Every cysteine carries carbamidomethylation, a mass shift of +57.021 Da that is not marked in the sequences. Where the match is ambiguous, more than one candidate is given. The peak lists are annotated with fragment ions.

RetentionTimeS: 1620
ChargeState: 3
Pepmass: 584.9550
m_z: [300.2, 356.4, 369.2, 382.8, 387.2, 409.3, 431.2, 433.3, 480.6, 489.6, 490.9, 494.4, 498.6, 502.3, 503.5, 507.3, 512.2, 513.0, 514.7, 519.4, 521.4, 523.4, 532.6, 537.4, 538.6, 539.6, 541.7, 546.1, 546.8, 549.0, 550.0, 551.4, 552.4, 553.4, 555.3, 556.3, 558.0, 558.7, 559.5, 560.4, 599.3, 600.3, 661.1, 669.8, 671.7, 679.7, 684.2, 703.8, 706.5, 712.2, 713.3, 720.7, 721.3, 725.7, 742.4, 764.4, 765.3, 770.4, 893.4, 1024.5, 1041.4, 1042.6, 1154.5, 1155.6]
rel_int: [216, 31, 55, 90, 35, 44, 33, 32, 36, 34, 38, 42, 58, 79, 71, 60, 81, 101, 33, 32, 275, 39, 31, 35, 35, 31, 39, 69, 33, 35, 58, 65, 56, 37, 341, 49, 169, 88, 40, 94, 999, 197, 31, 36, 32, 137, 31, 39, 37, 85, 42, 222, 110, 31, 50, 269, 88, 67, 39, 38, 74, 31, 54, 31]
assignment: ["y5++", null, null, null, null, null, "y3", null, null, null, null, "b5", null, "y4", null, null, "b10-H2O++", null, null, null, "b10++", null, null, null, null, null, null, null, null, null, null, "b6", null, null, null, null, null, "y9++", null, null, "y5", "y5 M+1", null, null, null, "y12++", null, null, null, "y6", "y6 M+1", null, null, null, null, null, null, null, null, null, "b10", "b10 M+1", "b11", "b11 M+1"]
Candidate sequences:
  IHSGVGSCENIPAQQR (confidence 0.99)
Mods: only the fixed ones | Molecular formula: C71H117N25O25S | Monoisotopic mass: 1751.8373 Da | Share of listed intensity explained: 45% | Backbone bonds with an ion: 8 of 15 | Measured neutral mass: 1751.843 Da | Residues the ladder does not order: I1-G4, C8-N10, Q14-R16

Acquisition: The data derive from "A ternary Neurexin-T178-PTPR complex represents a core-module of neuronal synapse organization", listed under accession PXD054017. Species listed for the study: Mus musculus and Rattus norvegicus. Multi-epitope affinity purifications with many antibodies against synaptic proteins, using solubilized mouse brain membranes, were analysed by label-free MS to map trans-synaptic protein networks; IgG and target-knockout APs serve as negative controls. Knockdown of the tetraspanin T178B in cultured neurons tested its role in the Neurexin-T178-PTPR core module. The digest was prepared with trypsin. Spectra were acquired by CID fragmentation. Expect fragment mass errors of up to 0.5 m/z.